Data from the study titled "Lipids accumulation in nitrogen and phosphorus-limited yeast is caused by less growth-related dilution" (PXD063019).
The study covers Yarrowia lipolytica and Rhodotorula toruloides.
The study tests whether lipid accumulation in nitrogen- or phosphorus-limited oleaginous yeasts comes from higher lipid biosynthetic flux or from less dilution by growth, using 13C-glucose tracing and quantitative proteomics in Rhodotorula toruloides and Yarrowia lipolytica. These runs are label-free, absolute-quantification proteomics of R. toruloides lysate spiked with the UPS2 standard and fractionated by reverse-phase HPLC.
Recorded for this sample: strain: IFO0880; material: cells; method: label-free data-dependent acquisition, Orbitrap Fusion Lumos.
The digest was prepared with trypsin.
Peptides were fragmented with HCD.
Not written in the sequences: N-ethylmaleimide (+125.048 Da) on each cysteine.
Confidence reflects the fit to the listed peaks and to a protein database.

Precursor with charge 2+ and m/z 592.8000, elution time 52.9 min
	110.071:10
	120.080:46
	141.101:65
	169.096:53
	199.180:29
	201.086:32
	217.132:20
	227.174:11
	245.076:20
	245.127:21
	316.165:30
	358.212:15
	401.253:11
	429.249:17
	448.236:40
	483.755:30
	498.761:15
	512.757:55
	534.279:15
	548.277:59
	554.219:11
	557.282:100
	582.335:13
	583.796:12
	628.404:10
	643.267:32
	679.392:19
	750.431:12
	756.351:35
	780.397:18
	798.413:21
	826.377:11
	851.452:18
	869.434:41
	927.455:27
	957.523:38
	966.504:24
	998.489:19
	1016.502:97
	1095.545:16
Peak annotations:
643.267: y(6)
756.351: y(7) +I
869.434: y(8) +I
1016.502: y(9) +F
557.282: y(10)++ +P
169.096: b(2) +AP
316.165: b(3) +F
429.249: b(4) +I
679.392: b(6) +IH
750.431: b(7) +A
966.504: b(9) +TD
483.755: b(9)++
1095.545: b(10) +E
548.277: b(10)++
201.086: y(2)-H2O
998.489: y(9)-H2O
141.101: a(2)
401.253: a(4)
583.796: precursor-H2O++
199.180: II-CO internal
217.132: PF-CO internal
227.174: II internal
245.076: DE internal
245.127: PF internal
358.212: PFI internal
110.071: imm. H
120.080: imm. F
Sequence: APFIIHATDEA - very strong, 99%
Modified residues: none; Mass error: -1.6 ppm; Explained intensity: 75%; Bonds covered: 9 of 10; Observed mass: 1183.585 Da; Stretches of unproven order: T8-D9